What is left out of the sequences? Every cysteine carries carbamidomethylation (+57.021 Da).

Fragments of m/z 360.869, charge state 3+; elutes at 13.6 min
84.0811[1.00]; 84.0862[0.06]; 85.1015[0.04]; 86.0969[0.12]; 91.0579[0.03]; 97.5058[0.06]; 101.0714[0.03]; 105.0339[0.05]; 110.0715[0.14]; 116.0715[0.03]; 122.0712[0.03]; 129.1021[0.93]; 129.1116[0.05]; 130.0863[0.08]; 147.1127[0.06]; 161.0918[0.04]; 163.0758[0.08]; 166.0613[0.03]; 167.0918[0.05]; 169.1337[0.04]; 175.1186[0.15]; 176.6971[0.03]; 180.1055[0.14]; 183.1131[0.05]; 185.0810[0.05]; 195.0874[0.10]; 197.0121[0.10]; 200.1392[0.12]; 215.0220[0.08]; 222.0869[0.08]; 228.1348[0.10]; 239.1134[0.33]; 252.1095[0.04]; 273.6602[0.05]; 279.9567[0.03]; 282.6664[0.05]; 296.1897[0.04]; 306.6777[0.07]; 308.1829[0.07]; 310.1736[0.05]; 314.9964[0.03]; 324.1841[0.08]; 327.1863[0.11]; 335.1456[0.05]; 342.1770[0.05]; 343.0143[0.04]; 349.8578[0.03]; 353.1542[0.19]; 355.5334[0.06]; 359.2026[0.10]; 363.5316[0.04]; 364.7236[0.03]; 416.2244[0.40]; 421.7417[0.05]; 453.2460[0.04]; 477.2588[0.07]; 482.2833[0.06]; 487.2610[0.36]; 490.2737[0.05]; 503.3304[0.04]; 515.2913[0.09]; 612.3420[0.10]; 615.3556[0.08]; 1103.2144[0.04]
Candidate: THNLKAGPSR (firm)
Mods: none | Theoretical neutral mass: 1079.5836 Da | Explained intensity: 52% | Bond coverage: 8 of 9 | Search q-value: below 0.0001 | Order not fixed by the main ion series: P8-S9
Peaks accounted for:
* 84.0811 = Imm-K-17
* 86.0969 = Imm-L/I
* 110.0715 = Imm-H
* 129.1116 = Imm-R
* 175.1186 = y1
* 180.1055 = y3^2
* 239.1134 = b2
* 308.1829 = y6^2
* 324.1841 = b6-18^2
* 327.1863 = y9^3
* 335.1456 = b3-18
* 342.1770 = y3-17
* 353.1542 = b3
* 359.2026 = y3
* 364.7236 = y7^2
* 416.2244 = y4
* 421.7417 = y8^2
* 487.2610 = y5
* 490.2737 = y9^2
* 615.3556 = y6

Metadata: Species listed for the study: Homo sapiens and Mus musculus. The peptides result from digestion with trypsin. Instrument = Q Exactive.